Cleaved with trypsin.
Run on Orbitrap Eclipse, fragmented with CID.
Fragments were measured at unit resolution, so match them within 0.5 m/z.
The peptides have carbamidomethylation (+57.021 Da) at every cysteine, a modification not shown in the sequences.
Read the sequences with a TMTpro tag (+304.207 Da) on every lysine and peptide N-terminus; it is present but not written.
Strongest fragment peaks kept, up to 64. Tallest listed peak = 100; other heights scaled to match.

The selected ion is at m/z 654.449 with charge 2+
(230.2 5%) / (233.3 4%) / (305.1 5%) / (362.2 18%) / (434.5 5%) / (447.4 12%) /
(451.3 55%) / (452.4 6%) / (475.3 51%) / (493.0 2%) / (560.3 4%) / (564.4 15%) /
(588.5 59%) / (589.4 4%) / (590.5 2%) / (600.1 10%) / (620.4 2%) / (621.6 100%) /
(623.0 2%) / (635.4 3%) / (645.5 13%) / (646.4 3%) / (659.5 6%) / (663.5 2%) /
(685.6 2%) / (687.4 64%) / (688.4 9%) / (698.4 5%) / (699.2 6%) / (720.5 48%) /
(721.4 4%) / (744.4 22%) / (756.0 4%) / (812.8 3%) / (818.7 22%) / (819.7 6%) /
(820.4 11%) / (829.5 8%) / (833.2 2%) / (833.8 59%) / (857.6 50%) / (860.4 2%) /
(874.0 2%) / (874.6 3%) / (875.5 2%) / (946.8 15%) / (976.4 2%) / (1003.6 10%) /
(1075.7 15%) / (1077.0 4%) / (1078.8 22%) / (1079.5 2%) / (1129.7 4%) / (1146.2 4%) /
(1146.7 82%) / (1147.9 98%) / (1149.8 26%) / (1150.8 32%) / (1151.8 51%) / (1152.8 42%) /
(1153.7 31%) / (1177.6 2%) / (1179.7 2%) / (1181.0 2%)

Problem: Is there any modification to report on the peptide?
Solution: No, there is none to report.

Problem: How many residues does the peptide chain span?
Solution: It contains 7 residues.

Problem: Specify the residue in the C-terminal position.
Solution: That is lysine (K).

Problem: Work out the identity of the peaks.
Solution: 451.3 (y1 +K); 564.4 (y2 +I); 621.6 (y3 +G); 720.5 (y4 +V); 833.8 (y5 +L); 946.8 (y6 +I); 362.2 (b1 +G); 475.3 (b2 +I); 588.5 (b3 +L); 687.4 (b4 +V); 744.4 (b5 +G); 857.6 (b6 +I); 447.4 (a2); 560.3 (a3); 659.5 (a4); 829.5 (a6); 645.5 (parent-H2O++); 452.4 (y1 M+1); 589.4 (b3 M+1); 688.4 (b4 M+1); 721.4 (y4 M+1)

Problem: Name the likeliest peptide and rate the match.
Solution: GILVGIK
Reliability: near certain, 99%

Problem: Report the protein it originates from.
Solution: Fructose-bisphosphate aldolase C (Aldoc, P05063), residues 102 to 108 (other genes whose proteins hold it: 1).

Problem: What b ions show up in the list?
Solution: b1, b2, b3, b4, b5 and b6.

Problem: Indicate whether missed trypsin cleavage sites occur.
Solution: There are none.

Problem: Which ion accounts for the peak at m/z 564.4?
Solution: At m/z 564.4 the ion is y2, which denotes the last 2 residues (IK), charge 1+.